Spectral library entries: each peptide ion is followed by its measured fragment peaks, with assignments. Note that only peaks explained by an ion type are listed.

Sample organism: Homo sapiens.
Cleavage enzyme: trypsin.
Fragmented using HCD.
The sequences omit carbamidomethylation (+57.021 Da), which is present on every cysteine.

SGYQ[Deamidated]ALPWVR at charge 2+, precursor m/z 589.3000
(136.075 871) immonium Y
(175.119 114) y1
(193.097 56) int GY-CO
(221.091 42) int GY
(265.117 66) int YQ[Deamidated]-CO
(284.138 53) int PW
(290.113 33) b3-H2O
(293.112 124) int YQ[Deamidated]
(308.123 145) b3
(350.134 29) int GYQ[Deamidated]
(364.149 129) int YQ[Deamidated]A
(419.155 48) b4-H2O
(437.165 46) b4
(460.267 35) y3
(480.210 32) a5
(490.188 37) b5-H2O
(508.203 91) b5
(540.292 81) y4-NH3
(557.318 999) y4
(670.401 337) y5
(741.438 614) y6
(870.481 433) y7
(1033.544 36) y8
Probability: 0.99

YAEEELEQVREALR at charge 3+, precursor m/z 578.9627
(101.071 63) immonium Q
(102.055 163) immonium E
(136.076 999) immonium Y
(175.119 119) y1
(185.128 54) int AL
(207.113 400) a2
(235.107 247) b2
(500.781 86) y8++
(557.324 121) y9++
(621.844 175) y10++
(686.364 323) y11++
(741.882 85) y12-H2O++
(750.885 682) y12++
(786.404 448) y13++
Probability: 0.99